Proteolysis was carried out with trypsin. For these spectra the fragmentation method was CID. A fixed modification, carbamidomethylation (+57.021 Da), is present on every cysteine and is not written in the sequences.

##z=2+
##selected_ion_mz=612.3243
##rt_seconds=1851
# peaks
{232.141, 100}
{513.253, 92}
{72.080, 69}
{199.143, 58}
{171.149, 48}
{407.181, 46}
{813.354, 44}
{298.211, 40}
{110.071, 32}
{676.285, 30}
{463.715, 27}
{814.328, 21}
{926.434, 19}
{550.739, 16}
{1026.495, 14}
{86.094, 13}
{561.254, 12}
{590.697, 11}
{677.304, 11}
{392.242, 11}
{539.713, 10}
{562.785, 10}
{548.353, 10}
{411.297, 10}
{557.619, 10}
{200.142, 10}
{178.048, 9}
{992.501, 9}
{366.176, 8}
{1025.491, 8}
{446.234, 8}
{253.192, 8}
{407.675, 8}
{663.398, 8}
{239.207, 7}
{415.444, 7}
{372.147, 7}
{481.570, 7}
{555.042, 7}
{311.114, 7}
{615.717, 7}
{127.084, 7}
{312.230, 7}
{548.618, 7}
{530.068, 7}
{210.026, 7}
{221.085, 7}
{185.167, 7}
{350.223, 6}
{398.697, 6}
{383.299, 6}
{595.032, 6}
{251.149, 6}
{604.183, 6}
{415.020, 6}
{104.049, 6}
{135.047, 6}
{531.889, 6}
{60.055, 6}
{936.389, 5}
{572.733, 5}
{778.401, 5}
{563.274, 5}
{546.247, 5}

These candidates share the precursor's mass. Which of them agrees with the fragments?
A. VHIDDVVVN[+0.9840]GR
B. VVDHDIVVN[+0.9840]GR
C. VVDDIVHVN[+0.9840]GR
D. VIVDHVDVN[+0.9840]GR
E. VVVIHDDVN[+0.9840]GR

E.

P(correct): 0.99
Assigned peaks:
  72.08 immonium V
  86.09 immonium L/I
  110.07 immonium H
  171.15 a2
  199.14 b2
  232.14 y2
  251.15 int(IH)
  298.21 b3
  366.18 int(IHD)
  383.30 a4
  407.18 y7 2+
  411.30 b4
  446.23 y4
  463.72 y8 2+
  513.25 y9 2+
  548.35 b5
  561.25 y5
  562.79 y10 2+
  676.29 y6
  778.40 b7
  813.35 y7
  926.43 y8
  992.50 b9
  1025.49 y9